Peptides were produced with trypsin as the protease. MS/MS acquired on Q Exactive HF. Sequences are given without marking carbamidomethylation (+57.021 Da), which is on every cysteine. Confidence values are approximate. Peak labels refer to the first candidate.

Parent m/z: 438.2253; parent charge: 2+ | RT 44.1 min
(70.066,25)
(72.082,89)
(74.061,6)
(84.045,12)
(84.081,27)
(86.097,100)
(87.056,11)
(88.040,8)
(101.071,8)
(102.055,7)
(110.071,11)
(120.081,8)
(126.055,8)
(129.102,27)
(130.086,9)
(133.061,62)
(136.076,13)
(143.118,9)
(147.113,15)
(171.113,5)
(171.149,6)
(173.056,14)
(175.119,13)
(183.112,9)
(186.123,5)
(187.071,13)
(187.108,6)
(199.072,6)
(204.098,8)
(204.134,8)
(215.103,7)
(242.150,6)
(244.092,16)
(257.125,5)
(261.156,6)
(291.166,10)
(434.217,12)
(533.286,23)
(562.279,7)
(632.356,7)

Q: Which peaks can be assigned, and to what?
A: 147.113 y1; 204.134 y2; 261.156 y3; 562.279 y6; 215.103 b2; 129.102 y1-H2O; 130.086 y1-NH3; 186.123 y2-H2O; 187.108 a2; 72.082 imm V; 84.081 imm K-NH3; 88.040 imm D

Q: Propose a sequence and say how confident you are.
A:
1. VDVSVDGGK [0.99]

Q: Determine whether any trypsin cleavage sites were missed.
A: There are none.